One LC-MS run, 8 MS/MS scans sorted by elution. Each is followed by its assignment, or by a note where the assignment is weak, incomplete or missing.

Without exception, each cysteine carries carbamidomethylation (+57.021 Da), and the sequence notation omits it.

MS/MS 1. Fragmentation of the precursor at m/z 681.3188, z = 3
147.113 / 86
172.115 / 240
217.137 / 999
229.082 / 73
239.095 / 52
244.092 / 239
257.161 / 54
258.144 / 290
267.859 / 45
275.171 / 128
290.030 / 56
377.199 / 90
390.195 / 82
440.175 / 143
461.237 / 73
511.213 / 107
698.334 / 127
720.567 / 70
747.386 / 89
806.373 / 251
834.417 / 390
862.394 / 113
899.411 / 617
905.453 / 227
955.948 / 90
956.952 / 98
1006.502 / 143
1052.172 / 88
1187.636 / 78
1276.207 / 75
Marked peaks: 147.113: y1; 275.171: y2; 390.195: y3; 461.237: y4; 862.394: y8; 698.334: y12 2+; 806.373: y14 2+; 899.411: y16 2+; 955.948: y17 2+; 257.161: y2-H2O; 258.144: y2-NH3; 217.137: a2; 244.092: int. DQ
Putative IDs:
- MIGETN(+0.98)EYIKGQSEADQK 95%
Chemical formula: C85H136N22O34S; Source protein: DAF-16/FOXO Controlled, germline Tumor affecting (dct-16, Q9XX57); Location: 53-70

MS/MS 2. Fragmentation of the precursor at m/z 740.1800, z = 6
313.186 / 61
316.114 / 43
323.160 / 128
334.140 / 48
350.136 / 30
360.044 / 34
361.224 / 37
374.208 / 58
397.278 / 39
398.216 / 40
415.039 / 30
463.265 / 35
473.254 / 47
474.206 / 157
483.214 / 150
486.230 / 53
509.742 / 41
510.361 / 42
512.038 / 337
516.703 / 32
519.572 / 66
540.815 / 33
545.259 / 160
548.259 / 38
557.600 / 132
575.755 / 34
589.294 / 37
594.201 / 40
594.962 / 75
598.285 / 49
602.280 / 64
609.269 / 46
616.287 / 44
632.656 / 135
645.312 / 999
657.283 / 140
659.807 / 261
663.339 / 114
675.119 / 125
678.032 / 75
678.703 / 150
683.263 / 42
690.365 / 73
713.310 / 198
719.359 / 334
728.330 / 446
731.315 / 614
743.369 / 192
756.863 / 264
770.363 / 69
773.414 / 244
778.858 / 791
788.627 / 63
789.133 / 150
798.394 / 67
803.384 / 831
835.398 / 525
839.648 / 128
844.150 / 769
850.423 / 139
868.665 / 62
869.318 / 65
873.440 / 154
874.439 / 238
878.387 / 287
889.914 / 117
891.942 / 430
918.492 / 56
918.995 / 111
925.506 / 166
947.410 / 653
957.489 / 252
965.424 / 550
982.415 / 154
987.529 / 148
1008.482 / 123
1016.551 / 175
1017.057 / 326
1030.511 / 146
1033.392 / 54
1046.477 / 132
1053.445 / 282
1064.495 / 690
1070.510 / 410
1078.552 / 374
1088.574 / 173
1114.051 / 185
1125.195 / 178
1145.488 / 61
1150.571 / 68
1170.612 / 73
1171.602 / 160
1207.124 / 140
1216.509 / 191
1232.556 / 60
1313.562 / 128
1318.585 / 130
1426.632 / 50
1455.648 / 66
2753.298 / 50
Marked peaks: 548.259: y4; 645.312: y5; 323.160: y5 2+; 773.414: y6; 957.489: y8; 616.287: y10 2+; 1318.585: y11; 659.807: y11 2+; 1455.648: y12; 728.330: y12 2+; 778.858: y13 2+; 519.572: y13 3+; 835.398: y14 2+; 891.942: y15 2+; 594.962: y15 3+; 632.656: y16 3+; 1078.552: y18 2+; 719.359: y18 3+; 1114.051: y19 2+; 1170.612: y20 2+; 545.259: b5; 602.280: b6; 731.315: b7; 878.387: b8; 965.424: b9; 483.214: b9 2+; 1064.495: b10; 713.310: b7-H2O; 947.410: b9-H2O; 474.206: b9-H2O 2+; 1046.477: b10-H2O; 313.186: int. PSK; 316.114: int. DAE; 334.140: int. GEF; 350.136: int. YGE; 374.208: int. PYL
Putative IDs:
- KTDAEGEFSVYGEEDETHAIAPYLLITHSCNPSKPNCVR picked at isotope +1 98%
Chemical formula: C191H292N52O66S2; Source protein: Transthyretin-like protein 16 (ttr-16, P55955); Location: 60-98

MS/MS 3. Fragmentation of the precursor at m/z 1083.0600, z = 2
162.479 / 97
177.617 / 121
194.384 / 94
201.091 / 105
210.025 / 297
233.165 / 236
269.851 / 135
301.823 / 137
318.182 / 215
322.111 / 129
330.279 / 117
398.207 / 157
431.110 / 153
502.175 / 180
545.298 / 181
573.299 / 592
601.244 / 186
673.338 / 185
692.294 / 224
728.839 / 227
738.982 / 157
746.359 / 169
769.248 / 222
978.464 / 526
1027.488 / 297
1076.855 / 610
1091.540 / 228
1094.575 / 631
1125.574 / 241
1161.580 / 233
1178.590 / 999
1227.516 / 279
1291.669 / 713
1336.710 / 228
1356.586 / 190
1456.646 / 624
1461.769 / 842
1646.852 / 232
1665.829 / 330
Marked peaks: 978.464: y9; 1091.540: y10; 1178.590: y11; 1291.669: y12; 1461.769: y14; 1646.852: y16; 318.182: b3; 1161.580: y11-NH3; 233.165: a2
Putative IDs:
- FIGEAGQGILSIENTSAESLK picked at isotope +1 90%
Chemical formula: C94H154N24O34; Source protein: NADH:flavin oxidoreductase/NADH oxidase N-terminal domain-containing protein (CELE_ZK742.3, Q23090); Location: 85-105

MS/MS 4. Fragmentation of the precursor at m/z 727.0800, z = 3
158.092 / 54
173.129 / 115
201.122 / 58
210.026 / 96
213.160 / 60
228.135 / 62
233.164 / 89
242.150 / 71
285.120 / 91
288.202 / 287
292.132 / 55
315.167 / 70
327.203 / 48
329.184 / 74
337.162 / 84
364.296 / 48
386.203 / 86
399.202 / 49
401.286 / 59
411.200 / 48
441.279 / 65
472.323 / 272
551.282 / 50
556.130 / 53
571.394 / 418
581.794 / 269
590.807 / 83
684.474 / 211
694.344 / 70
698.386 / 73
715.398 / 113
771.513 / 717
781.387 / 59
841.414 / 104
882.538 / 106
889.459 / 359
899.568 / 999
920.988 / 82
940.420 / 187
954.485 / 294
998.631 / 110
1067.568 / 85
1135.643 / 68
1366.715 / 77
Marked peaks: 288.202: y2; 401.286: y3; 472.323: y4; 571.394: y5; 684.474: y6; 771.513: y7; 899.568: y8; 998.631: y9; 292.132: b2; 590.807: b10 2+; 158.092: y1-NH3; 882.538: y8-NH3; 441.279: y8-H2O 2+; 698.386: b6-NH3; 581.794: b10-H2O 2+; 173.129: int. TV-CO; 201.122: int. TV; 213.160: int. LV; 228.135: int. VQ; 315.167: int. NTV; 329.184: int. TVQ
Putative IDs:
- QYKPVVYSNTVQSLVAILR picked at isotope +1 95%
Chemical formula: C100H164N26O28; Source protein: Guanine nucleotide-binding protein G(o) subunit alpha (goa-1, P51875); Location: 68-86

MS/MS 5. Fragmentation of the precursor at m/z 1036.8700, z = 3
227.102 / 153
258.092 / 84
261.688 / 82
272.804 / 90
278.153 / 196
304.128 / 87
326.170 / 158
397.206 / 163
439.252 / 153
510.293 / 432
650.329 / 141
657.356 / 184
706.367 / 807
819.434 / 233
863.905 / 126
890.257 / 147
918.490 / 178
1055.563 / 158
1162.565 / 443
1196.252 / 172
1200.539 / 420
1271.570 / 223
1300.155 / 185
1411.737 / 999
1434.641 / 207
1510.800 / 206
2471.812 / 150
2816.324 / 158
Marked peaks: 278.153: y2; 819.434: y7; 918.490: y8; 1055.563: y9; 1411.737: y13; 706.367: y13 2+; 397.206: b4; 510.293: b5; 657.356: b6; 1510.800: b14; 227.102: int. PE; 326.170: int. PEV; 439.252: int. PEVL
Putative IDs:
- APEVLFKPDLIGTEWPGMAHVVNQSIMK picked at isotope +1 90%
Chemical formula: C142H223N35O39S2; Source protein: Actin (arp-1, Q9NA98); Location: 256-283

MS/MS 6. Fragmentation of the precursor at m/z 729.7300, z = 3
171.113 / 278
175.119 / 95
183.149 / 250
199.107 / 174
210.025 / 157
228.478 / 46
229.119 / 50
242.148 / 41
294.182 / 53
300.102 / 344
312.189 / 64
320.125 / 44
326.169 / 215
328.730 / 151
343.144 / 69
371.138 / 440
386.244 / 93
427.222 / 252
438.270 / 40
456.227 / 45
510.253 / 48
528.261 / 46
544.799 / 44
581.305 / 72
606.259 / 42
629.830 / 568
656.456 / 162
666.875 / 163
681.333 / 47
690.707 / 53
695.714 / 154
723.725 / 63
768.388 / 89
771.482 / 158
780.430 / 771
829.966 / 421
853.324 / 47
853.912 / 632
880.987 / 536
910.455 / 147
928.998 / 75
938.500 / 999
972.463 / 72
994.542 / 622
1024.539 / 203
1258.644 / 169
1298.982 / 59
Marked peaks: 175.119: y1; 656.456: y5; 328.730: y5 2+; 771.482: y6; 386.244: y6 2+; 780.430: y13 2+; 829.966: y14 2+; 994.542: y17 2+; 695.714: y18 3+; 199.107: b2; 312.189: b3; 427.222: b4; 528.261: b5; 928.998: y16-H2O 2+; 294.182: b3-H2O; 510.253: b5-H2O; 171.113: a2; 723.725: precursor-NH3 3+; 326.169: int. PLD
Putative IDs:
- TPLDTVVEFNIADDLLVRR picked at isotope +1 85%
Chemical formula: C97H160N26O31; Source protein: Adenylate kinase (let-754, P34346); Location: 131-149

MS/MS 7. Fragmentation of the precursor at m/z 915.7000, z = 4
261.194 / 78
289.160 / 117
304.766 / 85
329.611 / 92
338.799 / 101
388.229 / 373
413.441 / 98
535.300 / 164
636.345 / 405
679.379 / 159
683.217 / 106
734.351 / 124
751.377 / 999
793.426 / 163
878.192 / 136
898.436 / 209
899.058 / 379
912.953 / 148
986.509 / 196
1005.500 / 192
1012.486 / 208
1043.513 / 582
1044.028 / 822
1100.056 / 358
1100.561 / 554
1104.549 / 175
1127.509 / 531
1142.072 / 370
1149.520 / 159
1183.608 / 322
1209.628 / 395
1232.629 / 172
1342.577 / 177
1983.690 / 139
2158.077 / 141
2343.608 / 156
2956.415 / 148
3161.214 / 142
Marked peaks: 289.160: y2; 388.229: y3; 535.300: y4; 636.345: y5; 751.377: y6; 898.436: y7; 1012.486: y8; 1127.509: y9; 679.379: b6; 793.426: b7; 1005.500: b9; 1104.549: b10; 1232.629: b11; 912.953: b16 2+; 986.509: b17 2+; 1043.513: b18 2+; 1100.056: b19 2+; 734.351: y6-NH3; 1342.577: y11-NH3; 1142.072: b20-NH3 2+; 1100.561: b19 2+ isotope
Putative IDs:
- DTLIHVNPDVQIEVHNFNITTMDNFDTFVNR picked at isotope +1 95%
Chemical formula: C161H244N44O52S; Source protein: Ubiquitin-like modifier-activating enzyme 5 (uba-5, P91430); Location: 144-174

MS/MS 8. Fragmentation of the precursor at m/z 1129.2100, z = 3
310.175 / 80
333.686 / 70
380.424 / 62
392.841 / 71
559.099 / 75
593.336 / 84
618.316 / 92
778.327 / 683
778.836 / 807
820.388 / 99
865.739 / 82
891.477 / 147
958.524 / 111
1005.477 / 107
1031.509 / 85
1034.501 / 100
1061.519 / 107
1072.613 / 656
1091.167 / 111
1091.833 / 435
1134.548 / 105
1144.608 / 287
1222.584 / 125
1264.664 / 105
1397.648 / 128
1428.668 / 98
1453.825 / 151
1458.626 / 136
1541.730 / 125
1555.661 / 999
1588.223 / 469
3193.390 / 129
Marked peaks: 310.175: y2; 1458.626: y11; 1555.661: y12; 778.327: y12 2+; 1091.167: y28 3+; 593.336: b6; 891.477: b9; 1222.584: b12; 778.836: y12 2+ isotope
Putative IDs:
- LPPDVAANISDEFISFLPPCHNSENYFYK picked at isotope +1 60%

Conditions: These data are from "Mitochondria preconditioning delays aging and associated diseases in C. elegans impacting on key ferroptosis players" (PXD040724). The origin of the sample is Caenorhabditis elegans. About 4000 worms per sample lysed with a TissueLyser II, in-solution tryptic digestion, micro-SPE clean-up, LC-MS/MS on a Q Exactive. Recorded for this sample: material: whole worms; extract: tryptic digest of worm lysate. Digestion of the proteins employed trypsin. Data acquired on Q Exactive.